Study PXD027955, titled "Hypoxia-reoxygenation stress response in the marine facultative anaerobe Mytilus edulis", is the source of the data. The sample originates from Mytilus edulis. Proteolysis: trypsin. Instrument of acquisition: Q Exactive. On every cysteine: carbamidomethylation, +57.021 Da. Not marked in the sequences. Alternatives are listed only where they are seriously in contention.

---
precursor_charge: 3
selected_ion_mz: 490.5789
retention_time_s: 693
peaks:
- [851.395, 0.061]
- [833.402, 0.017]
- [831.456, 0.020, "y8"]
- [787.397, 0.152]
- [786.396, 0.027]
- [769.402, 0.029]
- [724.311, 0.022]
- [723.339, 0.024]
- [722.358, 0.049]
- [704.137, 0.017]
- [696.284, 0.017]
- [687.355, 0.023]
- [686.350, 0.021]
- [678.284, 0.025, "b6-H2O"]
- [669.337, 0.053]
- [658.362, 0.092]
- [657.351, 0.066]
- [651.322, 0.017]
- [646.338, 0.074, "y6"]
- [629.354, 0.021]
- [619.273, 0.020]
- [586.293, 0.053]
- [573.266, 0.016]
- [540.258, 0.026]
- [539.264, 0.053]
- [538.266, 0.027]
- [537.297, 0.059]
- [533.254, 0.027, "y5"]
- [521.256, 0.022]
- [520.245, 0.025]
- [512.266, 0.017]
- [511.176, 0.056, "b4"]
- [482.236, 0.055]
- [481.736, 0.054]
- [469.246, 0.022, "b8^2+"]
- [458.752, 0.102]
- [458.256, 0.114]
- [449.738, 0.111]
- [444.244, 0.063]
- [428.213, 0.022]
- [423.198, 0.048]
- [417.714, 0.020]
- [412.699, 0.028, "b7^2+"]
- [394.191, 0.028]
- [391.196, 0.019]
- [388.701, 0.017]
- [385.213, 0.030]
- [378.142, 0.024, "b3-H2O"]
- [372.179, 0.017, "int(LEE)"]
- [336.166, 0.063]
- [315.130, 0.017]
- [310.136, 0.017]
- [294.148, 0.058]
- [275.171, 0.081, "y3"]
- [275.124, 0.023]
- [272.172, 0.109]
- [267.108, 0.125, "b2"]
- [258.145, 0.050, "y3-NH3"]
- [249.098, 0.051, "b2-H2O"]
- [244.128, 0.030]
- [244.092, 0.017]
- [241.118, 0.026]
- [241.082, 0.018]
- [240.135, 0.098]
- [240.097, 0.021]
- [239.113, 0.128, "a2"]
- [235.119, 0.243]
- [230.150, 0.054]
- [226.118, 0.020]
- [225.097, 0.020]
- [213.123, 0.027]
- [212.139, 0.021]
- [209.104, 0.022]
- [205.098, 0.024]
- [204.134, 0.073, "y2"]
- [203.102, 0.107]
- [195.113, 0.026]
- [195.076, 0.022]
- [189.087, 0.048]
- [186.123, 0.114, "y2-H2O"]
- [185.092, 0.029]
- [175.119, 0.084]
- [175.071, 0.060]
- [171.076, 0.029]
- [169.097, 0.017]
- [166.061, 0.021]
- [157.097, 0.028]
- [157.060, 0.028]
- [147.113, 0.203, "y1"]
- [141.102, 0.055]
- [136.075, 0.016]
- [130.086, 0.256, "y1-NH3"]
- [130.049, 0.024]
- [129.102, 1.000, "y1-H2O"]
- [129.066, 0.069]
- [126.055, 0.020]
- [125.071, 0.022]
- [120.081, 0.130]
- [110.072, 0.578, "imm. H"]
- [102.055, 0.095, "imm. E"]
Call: HEEDKGKLEEAGK
Match probability: 99%
Chemical formula: C61H100N18O24 | Mass error: -0.6 ppm | Intensity explained: 47% | Backbone bonds with an ion: 8 of 12 | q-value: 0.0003 | Order not fixed by the main ion series: H1-E2, E3-D4, G6-K7